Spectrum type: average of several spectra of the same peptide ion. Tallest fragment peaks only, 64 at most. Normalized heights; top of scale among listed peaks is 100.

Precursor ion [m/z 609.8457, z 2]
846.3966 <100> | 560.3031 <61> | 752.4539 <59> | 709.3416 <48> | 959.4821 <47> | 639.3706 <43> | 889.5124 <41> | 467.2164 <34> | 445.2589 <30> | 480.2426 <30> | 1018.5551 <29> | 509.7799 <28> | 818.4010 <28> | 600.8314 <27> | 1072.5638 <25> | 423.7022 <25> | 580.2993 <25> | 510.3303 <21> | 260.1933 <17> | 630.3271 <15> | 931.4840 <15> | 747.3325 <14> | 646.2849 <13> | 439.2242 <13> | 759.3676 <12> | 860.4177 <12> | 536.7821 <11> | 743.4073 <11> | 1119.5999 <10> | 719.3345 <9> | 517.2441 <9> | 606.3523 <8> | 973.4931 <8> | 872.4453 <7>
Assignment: VTEHIEHIIK
Confidence: 0.99
Other possibilities: none close
Modifications: none; Intensity explained: 88%; Backbone bonds with an ion: 9 of 9
Annotation: 260.19 is y2; 510.33 is y4; 639.37 is y5; 752.45 is y6; 889.51 is y7; 445.26 is y7^2; 1018.56 is y8; 509.78 is y8^2; 1119.60 is y9; 560.30 is y9^2; 467.22 is b4; 580.30 is b5; 709.34 is b6; 846.40 is b7; 423.70 is b7^2; 959.48 is b8; 480.24 is b8^2; 1072.56 is b9; 536.78 is b9^2; 439.22 is a4; 818.40 is a7; 931.48 is a8; 600.83 is p-H2O^2; 517.24 is internal HIEH

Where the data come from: Biological source: Zea mays. Peptides were fragmented with CID.